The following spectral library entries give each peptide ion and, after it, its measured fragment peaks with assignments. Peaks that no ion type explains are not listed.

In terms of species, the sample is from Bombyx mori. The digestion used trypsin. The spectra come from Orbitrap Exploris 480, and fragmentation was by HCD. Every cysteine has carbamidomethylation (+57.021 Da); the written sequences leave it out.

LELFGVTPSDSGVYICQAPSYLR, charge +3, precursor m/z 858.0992
215.140	14	a2
243.135	38	b2
274.123	5	internal IC
288.204	7	y2
289.097	15	internal CQ
300.120	11	internal PSD
318.181	13	y5^2
356.219	15	b3
360.135	8	internal CQA
444.173	6	internal PSDSG
497.744	7	y8^2
538.300	6	y4
543.242	11	internal PSDSGV
618.329	7	y5-17
631.386	6	a6
635.353	100	y5
659.381	12	b6
742.418	5	b7-18
760.427	10	b7
817.422	7	y7-17
834.450	41	y7
977.457	6	y8-17
994.481	92	y8
1107.565	37	y9
1203.595	10	b12
1270.628	36	y10
1302.661	11	b13
1465.735	5	b14
ID confidence: 0.99